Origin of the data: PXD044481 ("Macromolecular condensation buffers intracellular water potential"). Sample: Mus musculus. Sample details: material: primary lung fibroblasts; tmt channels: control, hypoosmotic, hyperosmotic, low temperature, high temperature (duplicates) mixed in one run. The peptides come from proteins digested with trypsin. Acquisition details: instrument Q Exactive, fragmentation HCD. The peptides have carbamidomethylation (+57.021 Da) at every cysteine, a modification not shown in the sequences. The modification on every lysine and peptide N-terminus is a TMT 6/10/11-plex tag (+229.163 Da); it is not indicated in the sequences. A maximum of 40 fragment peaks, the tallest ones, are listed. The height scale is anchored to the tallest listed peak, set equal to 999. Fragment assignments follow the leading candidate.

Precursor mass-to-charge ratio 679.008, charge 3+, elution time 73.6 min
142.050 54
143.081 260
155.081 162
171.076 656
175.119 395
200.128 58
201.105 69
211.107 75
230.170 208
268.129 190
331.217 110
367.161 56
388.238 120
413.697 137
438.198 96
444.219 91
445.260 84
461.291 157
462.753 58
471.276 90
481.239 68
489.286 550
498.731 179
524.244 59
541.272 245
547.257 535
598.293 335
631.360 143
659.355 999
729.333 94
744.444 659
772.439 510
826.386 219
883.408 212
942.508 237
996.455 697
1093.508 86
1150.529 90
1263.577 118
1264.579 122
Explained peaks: 175.119 y1, 444.219 y4, 541.272 y5, 598.293 y6, 729.333 y7, 826.386 y8, 413.697 y8^2, 883.408 y9, 996.455 y10, 498.731 y10^2, 1093.508 y11, 547.257 y11^2, 1150.529 y12, 1263.577 y13, 331.217 b1, 388.238 b2, 489.286 b3, 659.355 b5, 772.439 b6, 942.508 b8, 524.244 y5-NH3, 471.276 b3-H2O, 461.291 a3, 631.360 a5, 744.444 a6, 143.081 internal P[Oxidation]G-CO, 155.081 internal GP, 171.076 internal P[Oxidation]G, 211.107 internal PP[Oxidation], 268.129 internal P[Oxidation]GP, 367.161 internal PPGD, 438.198 internal P[Oxidation]GPP[Oxidation]G, 230.170 whole tag, 1264.579 y13 M+1
Call: TGTP[Oxidation]GLP[Oxidation]GPP[Oxidation]GPMGPPGDR, probability 0.75